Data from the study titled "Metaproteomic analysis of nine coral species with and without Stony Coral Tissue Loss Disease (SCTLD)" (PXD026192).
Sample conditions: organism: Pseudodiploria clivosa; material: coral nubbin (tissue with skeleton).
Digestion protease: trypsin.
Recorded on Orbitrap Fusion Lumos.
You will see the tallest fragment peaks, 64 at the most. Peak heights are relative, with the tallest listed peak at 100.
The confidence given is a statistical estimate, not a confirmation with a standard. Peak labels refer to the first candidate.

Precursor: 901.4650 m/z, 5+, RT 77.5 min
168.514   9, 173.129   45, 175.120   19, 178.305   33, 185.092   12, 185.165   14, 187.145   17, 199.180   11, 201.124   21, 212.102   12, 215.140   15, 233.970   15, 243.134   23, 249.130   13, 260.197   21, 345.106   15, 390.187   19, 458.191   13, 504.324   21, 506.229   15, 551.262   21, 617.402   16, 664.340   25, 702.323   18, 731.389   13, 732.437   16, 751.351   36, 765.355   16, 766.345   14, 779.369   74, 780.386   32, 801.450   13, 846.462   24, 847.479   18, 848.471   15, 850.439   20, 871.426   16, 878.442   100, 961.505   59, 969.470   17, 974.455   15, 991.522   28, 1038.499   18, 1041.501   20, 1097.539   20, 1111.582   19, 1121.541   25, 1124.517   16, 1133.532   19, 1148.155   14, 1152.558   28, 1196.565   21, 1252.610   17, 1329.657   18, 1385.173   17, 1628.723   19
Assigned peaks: no assignments
Putative IDs: unidentified